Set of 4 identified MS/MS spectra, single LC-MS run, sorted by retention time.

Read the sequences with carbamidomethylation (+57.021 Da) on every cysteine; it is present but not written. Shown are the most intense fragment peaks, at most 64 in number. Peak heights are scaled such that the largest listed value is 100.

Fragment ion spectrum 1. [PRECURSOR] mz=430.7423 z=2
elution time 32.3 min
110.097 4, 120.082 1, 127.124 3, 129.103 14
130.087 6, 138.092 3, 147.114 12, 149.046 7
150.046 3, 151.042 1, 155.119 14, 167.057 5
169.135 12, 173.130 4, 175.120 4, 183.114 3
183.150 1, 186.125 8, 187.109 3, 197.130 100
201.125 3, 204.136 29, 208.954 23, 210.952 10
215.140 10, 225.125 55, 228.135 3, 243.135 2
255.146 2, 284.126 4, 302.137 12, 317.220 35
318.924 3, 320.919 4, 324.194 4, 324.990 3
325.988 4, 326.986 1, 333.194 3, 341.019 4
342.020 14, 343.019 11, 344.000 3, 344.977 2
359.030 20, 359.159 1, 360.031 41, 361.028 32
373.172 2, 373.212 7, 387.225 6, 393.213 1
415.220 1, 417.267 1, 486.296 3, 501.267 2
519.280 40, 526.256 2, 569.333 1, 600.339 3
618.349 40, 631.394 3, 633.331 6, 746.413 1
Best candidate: [+42.0106]-SLVSDIGK 0.99
Calculated monoisotopic mass: 859.4651 Da | Residues the ladder does not order: S1-L2, S4-D5
Peak identities: 147.114 y1+ +K, 204.136 y2+ +G, 317.220 y3+ +I, 519.280 y5+ +SD, 618.349 y6+ +V, 243.135 b2+ +[+42.0106]-SL, 129.103 y1-H2O+, 130.087 y1-NH3+, 186.125 y2-H2O+, 187.109 y2-NH3+, 415.220 y4-NH3+, 501.267 y5-H2O+, 600.339 y6-H2O+, 225.125 b2-H2O+, 324.194 b3-H2O+, 526.256 b5-H2O+, 215.140 a2+, 284.126 internal VSD-H2O, 302.137 internal VSD, 373.172 internal SDIG

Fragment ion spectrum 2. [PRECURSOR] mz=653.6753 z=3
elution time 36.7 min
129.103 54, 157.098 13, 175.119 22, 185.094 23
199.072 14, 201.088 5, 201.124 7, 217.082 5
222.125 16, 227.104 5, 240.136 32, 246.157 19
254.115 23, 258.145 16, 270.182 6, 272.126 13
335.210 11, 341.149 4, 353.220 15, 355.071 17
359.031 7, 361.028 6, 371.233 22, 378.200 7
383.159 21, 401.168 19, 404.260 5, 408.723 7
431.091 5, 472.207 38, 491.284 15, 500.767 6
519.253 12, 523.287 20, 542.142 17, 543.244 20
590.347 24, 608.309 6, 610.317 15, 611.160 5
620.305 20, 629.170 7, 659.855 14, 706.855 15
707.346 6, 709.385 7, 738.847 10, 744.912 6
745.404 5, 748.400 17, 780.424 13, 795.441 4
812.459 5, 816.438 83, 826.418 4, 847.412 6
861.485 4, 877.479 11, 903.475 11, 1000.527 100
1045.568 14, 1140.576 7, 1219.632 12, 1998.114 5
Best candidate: EKLLAEAGM[+15.9949]PSPEWTKR 0.99
Calculated monoisotopic mass: 1957.9931 Da | Residues the ladder does not order: E1-K2, L4-G8, P12-E13, T15-K16
Peak identities: 175.119 y1+ +R, 404.260 y3+ +TK, 590.347 y4+ +W, 816.438 y6+ +PE, 408.723 y6++, 903.475 y7+ +S, 1000.527 y8+ +P, 500.767 y8++, 258.145 b2+ +EK, 371.233 b3+ +L, 812.459 b8+, 240.136 b2-H2O+, 353.220 b3-H2O+, 795.441 b8-NH3+, 254.115 internal AEA-H2O, 272.126 internal AEA

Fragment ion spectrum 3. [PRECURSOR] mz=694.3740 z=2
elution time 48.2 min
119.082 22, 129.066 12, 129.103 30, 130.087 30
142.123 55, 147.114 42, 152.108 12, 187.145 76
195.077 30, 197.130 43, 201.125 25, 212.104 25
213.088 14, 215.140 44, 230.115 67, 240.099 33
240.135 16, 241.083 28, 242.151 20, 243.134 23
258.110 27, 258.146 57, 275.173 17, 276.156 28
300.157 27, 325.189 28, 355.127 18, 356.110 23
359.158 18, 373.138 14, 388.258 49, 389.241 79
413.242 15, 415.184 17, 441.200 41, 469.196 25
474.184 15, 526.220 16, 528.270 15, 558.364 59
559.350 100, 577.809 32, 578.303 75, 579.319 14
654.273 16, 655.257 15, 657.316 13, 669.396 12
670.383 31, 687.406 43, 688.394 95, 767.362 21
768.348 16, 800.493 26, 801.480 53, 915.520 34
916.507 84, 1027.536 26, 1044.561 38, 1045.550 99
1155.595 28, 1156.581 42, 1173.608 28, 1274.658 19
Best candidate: ITQEDIEGILQ[+0.9840]K 0.99
Calculated monoisotopic mass: 1386.7242 Da | Residues the ladder does not order: G8-I9
Peak identities: 147.114 y1+ +K, 276.156 y2+ +Q[+0.9840], 389.241 y3+ +L, 559.350 y5+ +GI, 688.394 y6+ +E, 801.480 y7+ +I, 916.507 y8+ +D, 1045.550 y9+ +E, 1173.608 y10+ +Q, 1274.658 y11+ +T, 215.140 b2+ +IT, 129.103 y1-H2O+, 130.087 y1-NH3+, 258.146 y2-H2O+, 670.383 y6-H2O+, 1027.536 y9-H2O+, 1155.595 y10-H2O+, 1156.581 y10-NH3+, 578.303 y10-H2O++, 197.130 b2-H2O+, 325.189 b3-H2O+, 187.145 a2+, 212.104 internal TQ-H2O, 230.115 internal TQ, 240.099 internal QE-H2O, 243.134 internal IE, 258.110 internal QE, 300.157 internal IEG, 355.127 internal QED-H2O, 359.158 internal TQE, 373.138 internal QED, 413.242 internal IEGI, 415.184 internal DIEG, 474.184 internal TQED

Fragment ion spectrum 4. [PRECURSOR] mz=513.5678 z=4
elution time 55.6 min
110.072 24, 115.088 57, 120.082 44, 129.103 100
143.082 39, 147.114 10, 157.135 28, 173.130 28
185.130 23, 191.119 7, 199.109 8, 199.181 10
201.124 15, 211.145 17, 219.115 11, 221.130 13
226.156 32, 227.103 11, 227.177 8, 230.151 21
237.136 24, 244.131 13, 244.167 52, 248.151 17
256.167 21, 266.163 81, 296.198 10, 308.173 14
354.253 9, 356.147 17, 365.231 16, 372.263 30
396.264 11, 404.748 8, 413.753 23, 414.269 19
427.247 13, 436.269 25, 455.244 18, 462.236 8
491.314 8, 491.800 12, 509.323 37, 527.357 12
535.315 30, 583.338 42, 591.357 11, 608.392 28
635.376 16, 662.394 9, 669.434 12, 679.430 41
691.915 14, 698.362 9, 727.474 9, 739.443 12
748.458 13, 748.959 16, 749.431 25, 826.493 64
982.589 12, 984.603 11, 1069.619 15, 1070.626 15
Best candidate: AALATKLLSLSGVFAVHKPK 0.99
Calculated monoisotopic mass: 2050.2303 Da | Residues the ladder does not order: A4-K6, S9-L10, G12-V13
Peak identities: 147.114 y1+ +K, 244.167 y2+ +P, 372.263 y3+ +K, 509.323 y4+ +H, 608.392 y5+ +V, 679.430 y6+ +A, 826.493 y7+ +F, 413.753 y7++, 982.589 y9+ +GV, 491.800 y9++, 1069.619 y10+ +S, 535.315 y10++, 635.376 y12++ +SL, 691.915 y13++ +L, 748.458 y14++ +L, 143.082 b2+ +AA, 256.167 b3+ +L, 669.434 b7+, 129.103 y1-H2O+, 226.156 y2-H2O+, 354.253 y3-H2O+, 491.314 y4-H2O+, 583.338 y11-NH3++, 115.088 a2+, 157.135 internal AL-CO, 173.130 internal LS-CO, 185.130 internal AL, 191.119 internal FA-CO, 199.181 internal LL-CO, 201.124 internal LS, 219.115 internal FA, 227.177 internal LL, 230.151 internal TK, 237.136 internal VH, 244.131 internal SGV, 266.163 internal HK, 308.173 internal AVH, 365.231 internal VHK, 436.269 internal AVHK, 455.244 internal FAVH, 110.072 immonium H, 120.082 immonium F, 748.959 y14++ isotope, 1070.626 y10+ isotope

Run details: The biological source of the sample is Homo sapiens. The digestion used trypsin. Fragmentation was carried out by HCD.